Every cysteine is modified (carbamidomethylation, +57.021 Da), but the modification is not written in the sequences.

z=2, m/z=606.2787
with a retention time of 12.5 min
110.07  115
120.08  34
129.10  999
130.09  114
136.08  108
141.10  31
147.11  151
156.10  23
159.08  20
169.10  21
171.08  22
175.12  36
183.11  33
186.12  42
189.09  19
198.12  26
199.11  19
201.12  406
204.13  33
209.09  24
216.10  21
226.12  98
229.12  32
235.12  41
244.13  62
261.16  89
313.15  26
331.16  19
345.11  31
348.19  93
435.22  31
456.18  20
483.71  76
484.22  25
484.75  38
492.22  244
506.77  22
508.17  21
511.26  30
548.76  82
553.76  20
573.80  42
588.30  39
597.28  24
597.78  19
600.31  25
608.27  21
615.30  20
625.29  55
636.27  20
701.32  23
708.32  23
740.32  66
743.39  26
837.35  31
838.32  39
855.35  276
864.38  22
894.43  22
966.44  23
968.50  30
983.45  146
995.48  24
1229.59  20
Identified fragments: 129.10 [y1-H2O], 201.12 [a2], 855.35 [y7], 492.22 [y8²⁺], 147.11 [y1], 983.45 [y8], 130.09 [y1-NH3], 136.08 [Y immonium], 348.19 [y3], 261.16 [y2], 548.76 [y9²⁺], 483.71 [y8-NH3²⁺], 740.32 [y6], 244.13 [y2-NH3], 625.29 [y5], 838.32 [y7-NH3], 229.12 [b2], 345.11 [int. DDN], 511.26 [y4], 313.15 [y5²⁺], 597.28 [precursor-H2O²⁺], 701.32 [b6], 864.38 [b7], 608.27 [y5-NH3], 331.16 [y3-NH3], 597.78 [precursor-NH3²⁺]
Candidate peptides:
1. DIKDDNYSNK [near certain, 99%]
Mods: none
Molecular formula: C50H78N14O21
Monoisotopic mass: 1210.5466 Da
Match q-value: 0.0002
Order not fixed by the main ion series: none

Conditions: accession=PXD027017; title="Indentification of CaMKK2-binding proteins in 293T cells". The sample analysed here came from Homo sapiens. Recorded for this sample: strain: HEK293T; material: cells; genotype: overexpression of Flag-CaMKK2; treatment: pull-down with bait Flag-CaMKK2; extract: anti-Flag immunoprecipitate. The proteins had been digested by trypsin. Mass spectrometer: Q Exactive. Fragmentation method: HCD.